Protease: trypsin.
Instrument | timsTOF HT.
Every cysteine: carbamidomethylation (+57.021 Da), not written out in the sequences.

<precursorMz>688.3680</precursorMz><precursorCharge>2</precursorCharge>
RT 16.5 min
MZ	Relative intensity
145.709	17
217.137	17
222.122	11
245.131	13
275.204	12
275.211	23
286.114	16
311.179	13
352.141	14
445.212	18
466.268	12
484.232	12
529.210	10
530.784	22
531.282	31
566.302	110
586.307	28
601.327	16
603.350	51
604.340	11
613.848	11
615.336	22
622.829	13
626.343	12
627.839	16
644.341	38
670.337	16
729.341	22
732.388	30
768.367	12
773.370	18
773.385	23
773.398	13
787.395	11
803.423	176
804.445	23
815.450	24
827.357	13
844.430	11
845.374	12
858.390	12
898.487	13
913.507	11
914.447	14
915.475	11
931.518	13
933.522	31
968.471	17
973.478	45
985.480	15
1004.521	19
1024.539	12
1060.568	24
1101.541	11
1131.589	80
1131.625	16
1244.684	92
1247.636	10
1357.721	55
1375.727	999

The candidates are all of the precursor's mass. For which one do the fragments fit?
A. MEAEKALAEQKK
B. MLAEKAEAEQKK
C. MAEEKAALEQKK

Option B, MLAEKAEAEQKK.

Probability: 0.99
Fragment ions:
m/z 217.137: a2
m/z 245.131: b2
m/z 275.211: y2
m/z 445.212: b4
m/z 466.268: y8++
m/z 530.784: y9++
m/z 566.302: y10++
m/z 603.350: y5
m/z 613.848: y11-H2O++
m/z 626.343: b6-H2O
m/z 644.341: b6
m/z 732.388: y6
m/z 773.385: b7
m/z 803.423: y7
m/z 844.430: b8
m/z 913.507: y8-H2O
m/z 931.518: y8
m/z 973.478: b9
m/z 1060.568: y9
m/z 1101.541: b10
m/z 1131.589: y10
m/z 1244.684: y11
m/z 1375.727: parent